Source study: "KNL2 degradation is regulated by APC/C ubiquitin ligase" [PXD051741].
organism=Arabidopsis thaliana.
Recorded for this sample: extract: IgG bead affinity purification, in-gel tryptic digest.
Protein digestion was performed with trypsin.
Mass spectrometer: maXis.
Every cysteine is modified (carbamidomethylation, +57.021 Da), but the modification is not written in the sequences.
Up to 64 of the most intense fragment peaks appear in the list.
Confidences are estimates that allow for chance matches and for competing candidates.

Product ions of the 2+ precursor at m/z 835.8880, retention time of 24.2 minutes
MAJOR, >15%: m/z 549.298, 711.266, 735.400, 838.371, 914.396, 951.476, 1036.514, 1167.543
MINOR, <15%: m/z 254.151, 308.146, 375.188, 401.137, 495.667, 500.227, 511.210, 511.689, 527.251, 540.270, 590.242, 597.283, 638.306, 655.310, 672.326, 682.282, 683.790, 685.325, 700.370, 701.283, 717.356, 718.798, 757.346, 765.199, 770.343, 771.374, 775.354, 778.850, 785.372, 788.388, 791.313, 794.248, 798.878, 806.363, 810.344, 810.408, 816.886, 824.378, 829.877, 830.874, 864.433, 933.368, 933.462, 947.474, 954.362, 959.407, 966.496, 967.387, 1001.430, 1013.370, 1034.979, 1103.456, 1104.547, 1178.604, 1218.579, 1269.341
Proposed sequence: LSSSESESESVSSSIR
Estimated probability: 0.90
Next best: nothing close
Mods: none | Elemental formula: C65H111N19O32 | Monoisotopic mass: 1669.7643 Da | Share of listed intensity explained: 20% | Bonds covered: 6 of 15 | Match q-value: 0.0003 | Precursor neutral mass: 1669.761 Da | Order taken from the database: L1-S4, S6-E7, S10-V11, S12-R16
Peak assignments: 549.298 [y5+] | 735.400 [y7+] | 864.433 [y8+] | 951.476 [y9+] | 1167.543 [y11+] | 375.188 [b4+] | 933.462 [y9-H2O+] | 683.790 [y13-NH3++] | 770.343 [y15-H2O++]